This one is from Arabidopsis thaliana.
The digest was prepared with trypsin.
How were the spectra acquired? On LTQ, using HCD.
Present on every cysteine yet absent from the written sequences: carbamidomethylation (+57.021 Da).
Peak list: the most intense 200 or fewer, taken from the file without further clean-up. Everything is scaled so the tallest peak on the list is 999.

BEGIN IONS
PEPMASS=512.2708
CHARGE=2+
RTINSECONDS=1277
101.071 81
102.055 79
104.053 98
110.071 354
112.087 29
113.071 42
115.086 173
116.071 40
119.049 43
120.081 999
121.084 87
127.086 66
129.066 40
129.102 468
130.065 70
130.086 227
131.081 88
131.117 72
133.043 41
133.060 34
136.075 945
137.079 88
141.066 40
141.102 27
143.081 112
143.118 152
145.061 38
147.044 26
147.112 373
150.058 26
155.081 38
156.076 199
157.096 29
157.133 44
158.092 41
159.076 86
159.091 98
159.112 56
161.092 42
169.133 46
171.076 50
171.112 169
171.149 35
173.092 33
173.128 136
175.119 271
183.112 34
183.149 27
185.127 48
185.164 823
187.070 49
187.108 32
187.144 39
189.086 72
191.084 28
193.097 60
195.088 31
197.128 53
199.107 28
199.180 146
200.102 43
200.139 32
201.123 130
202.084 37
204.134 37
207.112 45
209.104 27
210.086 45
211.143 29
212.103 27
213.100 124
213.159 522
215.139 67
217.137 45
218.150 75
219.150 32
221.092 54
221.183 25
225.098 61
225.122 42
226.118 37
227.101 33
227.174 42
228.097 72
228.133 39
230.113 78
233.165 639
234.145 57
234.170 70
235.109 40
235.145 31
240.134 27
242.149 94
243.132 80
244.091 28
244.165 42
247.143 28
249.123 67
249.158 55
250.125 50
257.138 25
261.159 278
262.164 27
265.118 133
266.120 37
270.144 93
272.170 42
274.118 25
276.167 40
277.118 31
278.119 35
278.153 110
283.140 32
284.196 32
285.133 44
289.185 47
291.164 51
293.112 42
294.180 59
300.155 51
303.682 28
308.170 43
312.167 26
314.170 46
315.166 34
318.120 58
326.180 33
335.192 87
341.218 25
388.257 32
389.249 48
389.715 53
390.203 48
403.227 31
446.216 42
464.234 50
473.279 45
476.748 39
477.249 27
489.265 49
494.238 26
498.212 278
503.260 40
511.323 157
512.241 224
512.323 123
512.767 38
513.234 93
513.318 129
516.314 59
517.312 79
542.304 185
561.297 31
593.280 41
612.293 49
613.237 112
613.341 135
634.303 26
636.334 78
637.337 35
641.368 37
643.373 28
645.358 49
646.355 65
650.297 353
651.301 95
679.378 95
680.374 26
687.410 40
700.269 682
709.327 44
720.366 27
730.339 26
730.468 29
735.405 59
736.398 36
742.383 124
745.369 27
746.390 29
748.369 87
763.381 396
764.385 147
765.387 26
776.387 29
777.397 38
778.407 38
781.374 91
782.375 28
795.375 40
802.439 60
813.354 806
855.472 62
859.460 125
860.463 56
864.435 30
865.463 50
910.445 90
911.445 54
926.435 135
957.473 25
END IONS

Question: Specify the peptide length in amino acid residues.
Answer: It contains 9 residues.

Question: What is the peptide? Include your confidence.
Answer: LFIGEETSK [secure, 99%]

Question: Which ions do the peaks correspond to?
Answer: 147.11: y1, 234.15: y2, 335.19: y3, 464.23: y4, 593.28: y5, 650.30: y6, 763.38: y7, 910.45: y8, 261.16: b2, 129.10: y1-H2O, 130.09: y1-NH3, 745.37: y7-H2O, 233.17: a2, 503.26: prec-H2O^2+, 300.16: internal IGE, 102.06: E immonium, 120.08: F immonium, 121.08: F immonium isotope, 234.17: a2 isotope, 262.16: b2 isotope, 651.30: y6 isotope, 764.39: y7 isotope, 765.39: y7 2nd isotope, 911.45: y8 isotope

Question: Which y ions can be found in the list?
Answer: y1, y2, y3, y4, y5, y6, y7 and y8.

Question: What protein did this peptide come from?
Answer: E3 ubiquitin-protein ligase listerin (At5g58410, Q9FGI1), residues 1155 to 1163 (shared; other genes: 3).

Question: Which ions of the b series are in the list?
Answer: b2.

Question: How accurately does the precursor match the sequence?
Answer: Theoretical m/z 512.2715; mass error -1.3 ppm.